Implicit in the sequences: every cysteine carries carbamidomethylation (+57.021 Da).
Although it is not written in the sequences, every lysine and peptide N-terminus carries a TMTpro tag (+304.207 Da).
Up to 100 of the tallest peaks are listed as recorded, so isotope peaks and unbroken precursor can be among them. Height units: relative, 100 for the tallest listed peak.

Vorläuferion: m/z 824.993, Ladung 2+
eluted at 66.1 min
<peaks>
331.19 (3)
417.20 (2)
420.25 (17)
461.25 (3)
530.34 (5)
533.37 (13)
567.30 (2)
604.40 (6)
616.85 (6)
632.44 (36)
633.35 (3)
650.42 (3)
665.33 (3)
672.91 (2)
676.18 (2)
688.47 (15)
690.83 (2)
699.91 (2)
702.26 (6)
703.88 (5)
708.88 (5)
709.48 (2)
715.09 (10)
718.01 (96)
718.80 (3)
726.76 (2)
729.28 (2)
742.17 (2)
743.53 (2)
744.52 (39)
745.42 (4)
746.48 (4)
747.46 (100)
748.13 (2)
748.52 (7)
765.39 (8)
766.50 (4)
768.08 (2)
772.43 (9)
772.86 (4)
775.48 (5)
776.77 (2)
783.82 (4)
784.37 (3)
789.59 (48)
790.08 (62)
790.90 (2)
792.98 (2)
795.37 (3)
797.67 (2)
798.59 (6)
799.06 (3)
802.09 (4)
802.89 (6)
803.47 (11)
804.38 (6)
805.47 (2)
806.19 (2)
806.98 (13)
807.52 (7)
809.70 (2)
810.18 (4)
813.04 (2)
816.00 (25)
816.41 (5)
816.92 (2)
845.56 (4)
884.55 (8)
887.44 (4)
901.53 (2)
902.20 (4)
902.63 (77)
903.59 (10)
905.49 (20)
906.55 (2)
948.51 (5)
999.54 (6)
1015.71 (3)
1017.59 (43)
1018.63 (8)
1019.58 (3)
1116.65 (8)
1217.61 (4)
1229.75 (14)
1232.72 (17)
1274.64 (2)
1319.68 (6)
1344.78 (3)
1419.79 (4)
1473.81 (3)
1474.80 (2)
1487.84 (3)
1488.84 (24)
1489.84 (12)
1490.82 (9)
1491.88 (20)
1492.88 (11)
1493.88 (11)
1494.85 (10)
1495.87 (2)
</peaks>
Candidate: DLVDGTPKPV (firm)
Modifications: only the fixed ones | Theoretical neutral mass: 1647.9693 Da | Bond coverage: 7 of 9 | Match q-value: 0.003 | Protein's organism: Streptomyces formicae | Specificity: one end was not made by the enzyme | Residues the ladder does not order: P7-K8, P9-V10
Assignments:
- 747.46: b4
- 718.01: b8++
- 902.63: y6
- 1017.59: y7
- 744.52: y4
- 632.44: b3
- 816.00: parent-H2O++
- 905.49: b6
- 420.25: b1
- 1229.75: y9
- 533.37: b2
- 903.59: y6 iso1
- 1116.65: y8
- 884.55: y6-H2O
- 1018.63: y7 iso1
- 999.54: y7-H2O
- 604.40: a3
- 845.56: y5
- 887.44: b6-H2O
- 745.42: y4 iso1
- 633.35: b3 iso1
- 906.55: b6 iso1

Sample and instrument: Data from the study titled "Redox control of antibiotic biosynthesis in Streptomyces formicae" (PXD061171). The sample is from Streptomyces formicae. The proteins underwent trypsin digestion. Data were collected with CID fragmentation on Orbitrap Eclipse. MS2 resolution: low (0.5 m/z tolerance).